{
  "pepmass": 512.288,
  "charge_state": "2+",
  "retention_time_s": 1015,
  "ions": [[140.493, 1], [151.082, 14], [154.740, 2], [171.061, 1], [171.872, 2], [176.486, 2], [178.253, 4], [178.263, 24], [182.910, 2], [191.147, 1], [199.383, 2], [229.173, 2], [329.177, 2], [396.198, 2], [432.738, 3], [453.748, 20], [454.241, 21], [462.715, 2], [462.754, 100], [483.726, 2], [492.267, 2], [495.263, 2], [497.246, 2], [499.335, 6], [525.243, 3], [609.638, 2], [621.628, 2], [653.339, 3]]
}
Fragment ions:
499.34: y4
396.20: b3 +[Gln->pyro-Glu]-QQR
525.24: b4 +E
653.34: b5 +K
453.75: b7^2 +PR
497.25: a4
Possible identities:
  [Gln->pyro-Glu]-QQREKPRV: 90%
PTMs: cyclisation to pyroglutamate on the N-terminus
Chemical formula: C43H74N16O13
Cleavages seen: 4 of 7
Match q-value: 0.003
From protein: Zyxin (ZYX, Q15942)
Location: 318-325
Protein's organism: Homo sapiens
Stretches of unproven order: Q1-R3, P6-R7

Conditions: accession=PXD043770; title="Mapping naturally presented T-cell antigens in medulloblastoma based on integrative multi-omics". Species sampled: Homo sapiens. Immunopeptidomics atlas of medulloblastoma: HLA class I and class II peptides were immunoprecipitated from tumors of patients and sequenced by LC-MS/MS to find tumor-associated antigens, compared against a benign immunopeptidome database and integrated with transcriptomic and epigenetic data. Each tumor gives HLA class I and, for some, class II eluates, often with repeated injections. The sample: material: brain tumor tissue; clinical group: medulloblastoma; extract: HLA class I immunoprecipitation (W6/32). There was no protease digestion in this experiment. Instrument = Orbitrap Fusion Lumos; fragmentation = CID.